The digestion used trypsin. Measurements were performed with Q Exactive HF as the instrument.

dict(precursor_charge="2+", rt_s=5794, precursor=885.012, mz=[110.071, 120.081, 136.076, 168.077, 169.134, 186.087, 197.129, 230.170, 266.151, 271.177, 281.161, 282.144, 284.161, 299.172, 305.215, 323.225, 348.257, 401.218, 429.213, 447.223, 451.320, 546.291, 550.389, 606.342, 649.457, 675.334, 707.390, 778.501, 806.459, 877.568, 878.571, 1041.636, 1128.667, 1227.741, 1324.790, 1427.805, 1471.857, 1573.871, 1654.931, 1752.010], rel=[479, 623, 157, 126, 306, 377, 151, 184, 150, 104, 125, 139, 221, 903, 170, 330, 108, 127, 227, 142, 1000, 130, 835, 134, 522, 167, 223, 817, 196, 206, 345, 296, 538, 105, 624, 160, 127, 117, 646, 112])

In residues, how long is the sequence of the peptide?
13 residues long.

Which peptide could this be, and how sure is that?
{"QGIFPVSYVEVVK(tmtpro)": "high"}

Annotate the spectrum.
120.081 (imm(F)) | 136.076 (imm(Y)) | 168.077 (b2-H2O) | 169.134 (int PV-CO) | 186.087 (b2) | 197.129 (int PV) | 266.151 (int PVS-H2O) | 271.177 (a3) | 281.161 (b3-H2O) | 282.144 (b3-NH3) | 284.161 (int PVS) | 299.172 (b3) | 305.215 (intact tag) | 429.213 (b4-NH3) | 447.223 (int PVSY) | 451.320 (y1) | 546.291 (int PVSYV) | 550.389 (y2) | 649.457 (y3) | 675.334 (int PVSYVE) | 778.501 (y4) | 877.568 (y5)